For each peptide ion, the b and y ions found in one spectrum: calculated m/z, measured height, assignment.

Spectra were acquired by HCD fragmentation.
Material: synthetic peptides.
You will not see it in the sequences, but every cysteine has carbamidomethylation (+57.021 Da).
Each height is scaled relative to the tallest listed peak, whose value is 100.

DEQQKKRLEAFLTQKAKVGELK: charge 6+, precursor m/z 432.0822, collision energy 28
147.11 24 y1
245.08 31 b2
260.20 48 y2
273.17 15 y5 2+
367.89 30 y10 3+
372.73 36 y7 2+
389.24 4 y3
405.59 40 y11 3+
436.78 78 y8 2+
446.26 68 y4
454.61 13 y12 3+
458.58 13 b11 3+
496.27 17 b12 3+
500.81 26 y9 2+
545.33 29 y5
551.33 100 y10 2+
607.88 24 y11 2+
613.83 20 b10 2+
673.42 6 y6
687.36 57 b11 2+
743.90 26 b12 2+
744.46 23 y7

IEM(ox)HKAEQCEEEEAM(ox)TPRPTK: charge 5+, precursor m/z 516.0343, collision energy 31
147.11 24 y1
243.13 25 b2
328.49 8 b8 3+
345.21 17 y3
350.21 13 y6 2+
381.84 10 b9 3+
390.17 7 b3
423.73 36 y7 2+
428.21 7 b7 2+
459.25 97 y8 2+
492.23 68 b8 2+
523.77 92 y9 2+
572.25 69 b9 2+
588.29 89 y10 2+
598.37 100 y5
636.77 57 b10 2+
652.81 44 y11 2+
699.41 38 y6
701.29 36 b11 2+
717.33 12 y12 2+
726.36 18 b6
765.81 10 b12 2+
846.45 19 y7
855.40 7 b7
983.46 8 b8

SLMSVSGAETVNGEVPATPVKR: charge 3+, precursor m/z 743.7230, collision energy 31
175.12 14 y1
201.12 56 b2
332.16 7 b3
384.74 12 y7 2+
419.20 8 b4
434.27 2 y8 2+
499.34 23 y4
518.26 3 b5
584.33 4 y11 2+
600.38 4 y5
605.30 3 b6
633.86 2 y12 2+
671.42 3 y6
684.39 5 y13 2+
748.91 3 y14 2+
768.47 100 y7
784.43 5 y15 2+
812.94 15 y16 2+
856.45 34 y17 2+
867.54 15 y8
905.99 9 y18 2+
949.50 17 y19 2+
996.58 6 y9
1015.02 12 y20 2+
1053.61 22 y10
1167.65 25 y11
1266.72 6 y12
1367.76 5 y13

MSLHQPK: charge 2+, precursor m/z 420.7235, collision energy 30
147.11 19 y1
219.08 28 b2
244.17 45 y2
255.15 21 y4 2+
299.14 1 b5 2+
311.69 27 y5 2+
332.16 1 b3
355.20 100 y6 2+
372.22 15 y3
469.22 16 b4
509.28 44 y4
597.28 23 b5
622.37 27 y5
709.40 84 y6

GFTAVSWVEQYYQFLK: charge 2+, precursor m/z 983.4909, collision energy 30
147.11 9 y1
205.10 11 b2
306.14 36 b3
377.18 40 b4
407.27 17 y3
476.25 12 b5
535.32 22 y4
698.39 25 y5
848.43 23 b8
861.45 28 y6
954.98 13 y15 2+
989.51 27 y7
1118.55 50 y8
1217.62 58 y9
1403.70 42 y10
1490.73 100 y11
1589.80 20 y12

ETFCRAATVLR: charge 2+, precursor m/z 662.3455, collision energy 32
175.12 100 y1
231.10 12 b2
288.20 10 y2
387.27 7 y3
393.75 5 y7 2+
469.21 3 b8 2+
473.77 9 y8 2+
488.32 13 y4
547.30 5 y9 2+
559.36 23 y5
597.82 79 y10 2+
630.39 44 y6
694.30 9 b5
765.33 2 b6
836.37 9 b7
937.42 18 b8
1036.49 29 b9
1149.57 47 b10

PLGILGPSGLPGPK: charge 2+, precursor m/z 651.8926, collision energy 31
147.11 33 y1
211.14 56 b2
244.17 23 y2
268.17 79 b3
301.19 8 y3
381.25 65 b4
398.24 54 y4
494.33 28 b5
551.36 6 b6
568.35 5 y6
752.43 43 y8
809.45 100 y9
922.54 66 y10
1092.64 45 y12

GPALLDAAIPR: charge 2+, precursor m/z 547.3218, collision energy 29
155.08 25 b2
175.12 3 y1
226.12 66 b3
272.17 35 y2
339.20 40 b4
378.22 1 y7 2+
385.26 12 y3
434.77 1 y8 2+
452.29 18 b5
456.29 19 y4
518.81 7 y10 2+
527.33 41 y5
567.31 5 b6
638.35 3 b7
642.36 100 y6
709.39 5 b8
755.44 97 y7
822.47 3 b9
868.53 29 y8
939.56 19 y9

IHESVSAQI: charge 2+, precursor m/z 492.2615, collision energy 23
132.10 47 y1
251.15 5 b2
260.16 26 y2
327.17 3 b6 2+
331.20 3 y3
362.68 34 b7 2+
380.19 4 b3
418.23 6 y4
426.71 43 b8 2+
467.22 4 b4
566.29 33 b5
653.33 48 b6
724.36 64 b7
852.42 100 b8